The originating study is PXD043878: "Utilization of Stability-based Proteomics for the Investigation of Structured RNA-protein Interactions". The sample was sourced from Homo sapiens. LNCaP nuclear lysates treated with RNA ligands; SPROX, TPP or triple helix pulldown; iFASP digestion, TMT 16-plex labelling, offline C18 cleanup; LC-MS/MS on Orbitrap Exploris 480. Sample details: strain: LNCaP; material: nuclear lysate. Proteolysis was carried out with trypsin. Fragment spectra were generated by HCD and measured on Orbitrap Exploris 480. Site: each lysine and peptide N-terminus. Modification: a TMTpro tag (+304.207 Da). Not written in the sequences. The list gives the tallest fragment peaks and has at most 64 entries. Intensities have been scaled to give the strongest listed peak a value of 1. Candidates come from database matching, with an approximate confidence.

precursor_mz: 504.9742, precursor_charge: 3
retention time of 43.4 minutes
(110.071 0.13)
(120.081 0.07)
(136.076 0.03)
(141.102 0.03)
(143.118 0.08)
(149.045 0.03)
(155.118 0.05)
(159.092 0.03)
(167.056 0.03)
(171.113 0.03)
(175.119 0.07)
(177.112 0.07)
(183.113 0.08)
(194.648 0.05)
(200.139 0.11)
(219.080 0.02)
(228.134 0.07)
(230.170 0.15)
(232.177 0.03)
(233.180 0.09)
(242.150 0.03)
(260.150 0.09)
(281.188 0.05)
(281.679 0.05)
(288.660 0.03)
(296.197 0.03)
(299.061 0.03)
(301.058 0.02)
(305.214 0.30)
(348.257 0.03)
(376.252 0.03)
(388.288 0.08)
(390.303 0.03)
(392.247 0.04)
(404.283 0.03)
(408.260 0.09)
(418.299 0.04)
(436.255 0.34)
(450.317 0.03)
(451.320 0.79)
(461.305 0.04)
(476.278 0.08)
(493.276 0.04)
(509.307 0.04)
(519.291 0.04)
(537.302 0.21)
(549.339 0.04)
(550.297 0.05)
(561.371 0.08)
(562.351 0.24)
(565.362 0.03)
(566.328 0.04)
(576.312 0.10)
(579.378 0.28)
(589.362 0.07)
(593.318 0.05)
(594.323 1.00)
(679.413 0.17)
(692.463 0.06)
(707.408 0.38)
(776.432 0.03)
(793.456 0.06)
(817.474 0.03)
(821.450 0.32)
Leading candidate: MTGLNLQK
Match probability: 0.99
Runners-up: nothing close
PTMs: only the fixed ones; Molecular formula: C54[13C]14H119N13[15N]4O18S; Monoisotopic mass: 1511.8991 Da; Precursor mass error: +1.1 ppm; Matched intensity: 71%; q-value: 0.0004; From protein: Small ribosomal subunit protein mS22 (MRPS22, P82650); Neutral mass: 1511.901 Da; Order not shown by the fragments: none
Ion assignments:
mz,ion
594.323,b3
451.320,y1
707.408,b4
436.255,b1
821.450,b5
305.214,tag ion
579.378,y2
562.351,y2-NH3
537.302,b2
679.413,a4
200.139,int(LN-CO)
576.312,b3-H2O
408.260,a1
561.371,y2-H2O
143.118,int(GL-CO)
228.134,int(LN)
793.456,a5
692.463,y3
281.679,y2-NH3^2+
566.328,a3
519.291,b2-H2O
509.307,a2
171.113,int(GL)
242.150,int(LQ)